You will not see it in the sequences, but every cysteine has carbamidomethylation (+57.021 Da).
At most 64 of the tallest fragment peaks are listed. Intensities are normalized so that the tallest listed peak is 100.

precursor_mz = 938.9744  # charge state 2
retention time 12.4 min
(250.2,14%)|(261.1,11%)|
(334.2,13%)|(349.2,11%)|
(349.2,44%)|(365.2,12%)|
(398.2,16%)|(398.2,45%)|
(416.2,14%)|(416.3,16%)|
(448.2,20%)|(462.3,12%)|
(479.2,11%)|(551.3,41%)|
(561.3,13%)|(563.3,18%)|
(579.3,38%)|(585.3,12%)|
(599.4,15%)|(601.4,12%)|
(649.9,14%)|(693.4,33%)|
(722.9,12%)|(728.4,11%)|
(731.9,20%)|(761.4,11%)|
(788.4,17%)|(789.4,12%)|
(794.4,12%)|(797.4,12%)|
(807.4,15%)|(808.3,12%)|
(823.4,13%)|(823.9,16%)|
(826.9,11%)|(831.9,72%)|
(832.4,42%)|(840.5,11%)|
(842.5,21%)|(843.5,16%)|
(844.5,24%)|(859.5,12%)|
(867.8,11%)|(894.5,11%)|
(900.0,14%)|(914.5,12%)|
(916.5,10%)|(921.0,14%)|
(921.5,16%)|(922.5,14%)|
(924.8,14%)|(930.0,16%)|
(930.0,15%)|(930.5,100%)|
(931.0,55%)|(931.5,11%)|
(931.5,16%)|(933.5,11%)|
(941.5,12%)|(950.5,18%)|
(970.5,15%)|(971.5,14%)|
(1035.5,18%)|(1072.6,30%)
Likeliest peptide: TLSNYNLTQNEHLTTK - 0.99
Modifications: none
Chemical formula: C80H129N23O29
Calculated monoisotopic mass: 1875.9327 Da
Error: +0.8 ppm
Backbone bonds with an ion: 10 of 15
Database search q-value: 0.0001
Species: Saccharomyces cerevisiae
Stretches of unproven order: T1-L2, S3-N4, L7-T8, T14-K16
Interpreted peaks:
y14++ 831.9
b4-H2O 398.2
y3 349.2
a5 551.3
b5 579.3
b6 693.4
y7 842.5
b9 1035.5
b7-H2O 788.4
b4 416.3
prec-H2O++ 930.0
y5 599.4
y8 970.5
y11++ 649.9
b5-H2O 561.3
y4 462.3
y6 728.4

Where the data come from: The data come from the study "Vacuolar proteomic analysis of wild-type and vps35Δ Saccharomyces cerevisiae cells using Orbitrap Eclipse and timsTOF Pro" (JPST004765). This one is from Saccharomyces cerevisiae. Sample details: strain: BY4741; material: isolated vacuoles; genotype: vps35 deletion; time: stationary phase. The protease here was trypsin. The fragment scans are low resolution (about ±0.5 m/z).